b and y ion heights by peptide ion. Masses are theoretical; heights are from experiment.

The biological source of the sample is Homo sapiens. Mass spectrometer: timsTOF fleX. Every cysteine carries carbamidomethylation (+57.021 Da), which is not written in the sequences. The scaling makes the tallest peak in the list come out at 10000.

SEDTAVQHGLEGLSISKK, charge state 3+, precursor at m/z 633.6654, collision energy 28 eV
1337.63(4526) <b13>
1296.73(3157) <y12>
1038.49(2211) <b10>
906.48(7158) <y17++>
861.50(1263) <y8>
841.96(10000) <y16++>
784.44(7261) <y15++>
733.92(6001) <y14++>
732.46(5474) <y7>
698.40(9473) <y13++>
648.87(5156) <y12++>
603.26(3579) <b6>
584.27(9893) <b11++>
562.36(5264) <y5>
431.26(947) <y8++>
332.11(5474) <b3>

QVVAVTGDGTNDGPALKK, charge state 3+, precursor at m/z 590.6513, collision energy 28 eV
1172.59(4421) <y12>
1115.57(6001) <y11>
1000.54(2842) <y10>
943.52(4946) <y9>
928.47(4106) <b10>
842.47(3894) <y8>
827.43(947) <b9>
771.91(7578) <y16++>
728.43(4736) <y7>
722.38(5366) <y15++>
686.86(7998) <y14++>
637.32(10000) <y13++>
613.40(9683) <y6>
598.36(4421) <b6>
586.80(7158) <y12++>
558.29(5054) <y11++>
500.77(2737) <y10++>
497.31(5474) <b5>
421.74(5366) <y8++>

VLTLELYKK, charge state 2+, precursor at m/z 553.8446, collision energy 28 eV
1007.61(8433) <y8>
960.58(3130) <b8>
894.53(8174) <y7>
832.48(2957) <b7>
793.48(6001) <y6>
680.40(5913) <y5>
669.42(4695) <b6>
556.33(4260) <b5>
551.36(6172) <y4>
438.27(10000) <y3>
275.21(6172) <y2>

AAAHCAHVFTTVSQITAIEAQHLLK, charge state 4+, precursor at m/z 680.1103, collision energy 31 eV
1266.60(5000) <b12>
1167.54(2368) <b11>
1123.65(5967) <y10>
1022.60(1754) <y9>
1000.06(3684) <y18++>
951.56(2018) <y8>
950.53(5264) <y17++>
940.48(6313) <b18++>
883.94(8423) <b17++>
877.00(3860) <y16++>
838.48(5527) <y7>
818.37(3333) <b8>
741.35(6753) <b14++>
726.41(10000) <y13++>
719.30(2983) <b7>
709.44(4124) <y6>
677.32(7280) <b13++>
638.40(3333) <y5>
584.27(4824) <b11++>
409.69(8159) <b8++>

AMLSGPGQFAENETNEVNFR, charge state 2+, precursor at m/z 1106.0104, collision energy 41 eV
1469.67(5000) <y12>
1322.60(4434) <y11>
1122.52(849) <y9>
1089.50(2358) <b11>
879.43(10000) <y7>
778.38(4622) <y6>
742.36(6133) <b8>
664.34(4058) <y5>
535.30(2075) <y4>
436.23(4434) <y3>
322.19(2737) <y2>
316.17(8491) <b3>